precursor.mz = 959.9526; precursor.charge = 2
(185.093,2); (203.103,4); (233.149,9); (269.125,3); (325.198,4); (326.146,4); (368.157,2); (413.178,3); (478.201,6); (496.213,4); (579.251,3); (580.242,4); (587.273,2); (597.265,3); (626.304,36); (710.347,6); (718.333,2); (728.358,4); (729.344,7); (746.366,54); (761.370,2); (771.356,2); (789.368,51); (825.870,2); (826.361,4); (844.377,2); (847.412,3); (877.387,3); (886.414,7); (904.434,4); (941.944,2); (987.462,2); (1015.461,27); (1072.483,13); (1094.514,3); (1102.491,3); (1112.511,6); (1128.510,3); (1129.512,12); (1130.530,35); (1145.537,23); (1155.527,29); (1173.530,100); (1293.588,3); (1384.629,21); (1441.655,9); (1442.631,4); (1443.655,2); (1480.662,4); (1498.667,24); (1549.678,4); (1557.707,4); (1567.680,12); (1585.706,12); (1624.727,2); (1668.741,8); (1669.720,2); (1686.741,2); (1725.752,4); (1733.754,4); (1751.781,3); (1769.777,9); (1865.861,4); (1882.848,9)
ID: APRWDYPEGTPNGGSTTL
Estimated confidence: confident, 99%
PTMs: none
Formula: C84H123N23O29
Theoretical neutral mass: 1917.8857 Da
Error: +2.6 ppm
Matched intensity: 85%
Cleavages seen: 12 of 17
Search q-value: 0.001
Protein: Negative regulator of P-body association (NBDY, A0A0U1RRE5)
Position in protein: 31-48
Taxon: Homo sapiens
Observed mass: 1917.891 Da
Residues whose order the peaks leave open: A1-R3, W4-D5, P11-N12, T17-L18
Matched peaks: 185.093 [int(TT-H2O)]; 203.103 [int(TT)]; 233.149 [y2]; 269.125 [int(PNG)]; 325.198 [b3]; 326.146 [int(PNGG)]; 413.178 [int(PNGGS)]; 587.273 [b10²⁺]; 626.304 [b5]; 718.333 [int(PRWDY)]; 728.358 [y8-H2O]; 729.344 [y8-NH3]; 746.366 [y8]; 761.370 [a6]; 771.356 [b6-H2O]; 789.368 [b6]; 847.412 [y9]; 886.414 [b7]; 904.434 [y10]; 987.462 [a8]; 1015.461 [b8]; 1072.483 [b9]; 1112.511 [y12-H2O]; 1130.530 [y12]; 1145.537 [a10]; 1155.527 [b10-H2O]; 1173.530 [b10]; 1293.588 [y13]; 1384.629 [b12]; 1441.655 [b13]; 1480.662 [b14-H2O]; 1498.667 [b14]; 1557.707 [a15]; 1567.680 [b15-H2O]; 1585.706 [b15]; 1668.741 [b16-H2O]; 1669.720 [b16-NH3]; 1686.741 [b16]; 1733.754 [y16-NH3]; 1769.777 [b17-H2O]

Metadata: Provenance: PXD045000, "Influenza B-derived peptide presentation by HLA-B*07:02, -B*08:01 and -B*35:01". Taxon: Homo sapiens. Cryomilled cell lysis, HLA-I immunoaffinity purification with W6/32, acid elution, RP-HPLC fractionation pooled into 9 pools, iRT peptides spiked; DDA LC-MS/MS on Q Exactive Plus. Digestion enzyme: none used.